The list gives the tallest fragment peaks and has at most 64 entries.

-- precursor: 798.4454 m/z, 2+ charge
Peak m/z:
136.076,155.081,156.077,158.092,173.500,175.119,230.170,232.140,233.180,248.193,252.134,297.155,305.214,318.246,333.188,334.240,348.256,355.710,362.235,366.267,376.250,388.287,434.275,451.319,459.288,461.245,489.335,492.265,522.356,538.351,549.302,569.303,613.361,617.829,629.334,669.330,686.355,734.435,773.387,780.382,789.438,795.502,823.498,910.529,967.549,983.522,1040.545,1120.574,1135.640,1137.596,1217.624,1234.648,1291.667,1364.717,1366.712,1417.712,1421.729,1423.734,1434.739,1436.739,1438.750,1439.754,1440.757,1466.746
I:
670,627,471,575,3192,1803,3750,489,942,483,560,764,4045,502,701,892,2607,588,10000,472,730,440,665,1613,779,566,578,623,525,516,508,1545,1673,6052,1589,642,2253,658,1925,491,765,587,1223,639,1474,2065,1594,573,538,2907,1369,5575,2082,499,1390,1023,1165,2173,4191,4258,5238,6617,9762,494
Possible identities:
  [TMTpro]-GPPGPLSGPAQTGR - high, 99%
PTMs: a TMTpro tag on the N-terminus
Molecular formula: C63[13C]7H115N19[15N]2O21
From protein: Apoptosis-associated tyrosine kinase (Aatk, A0ABK0M0C0)
Residues: 1117-1130
Order taken from the database: P5-L6, P9-A10
Matched peaks: 155.081 = internal PG, 158.092 = y1-NH3, 175.119 = y1, 232.140 = y2, 252.134 = internal PPG, 297.155 = internal PAQ, 305.214 = tag ion, 333.188 = y3, 334.240 = a1, 362.235 = b1, 459.288 = b2, 461.245 = y4, 492.265 = y10^2, 549.302 = internal PPGPLS, 569.303 = y12^2, 613.361 = b4, 617.829 = y13^2, 629.334 = y6, 669.330 = y7-NH3, 686.355 = y7, 773.387 = y8, 789.438 = p-H2O^2, 795.502 = a6, 823.498 = b6, 910.529 = b7, 967.549 = b8, 983.522 = y10, 1040.545 = y11, 1120.574 = y12-NH3, 1135.640 = b10, 1137.596 = y12, 1217.624 = y13-NH3, 1234.648 = y13

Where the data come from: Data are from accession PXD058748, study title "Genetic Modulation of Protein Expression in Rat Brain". The sample is from Rattus norvegicus. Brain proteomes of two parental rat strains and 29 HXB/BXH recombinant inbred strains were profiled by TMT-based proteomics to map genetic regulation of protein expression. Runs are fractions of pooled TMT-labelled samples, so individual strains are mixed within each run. Sample conditions: material: whole brain. Proteins were subjected to digestion with trypsin. The measurements used Orbitrap Fusion as the mass spectrometer and HCD for fragmentation.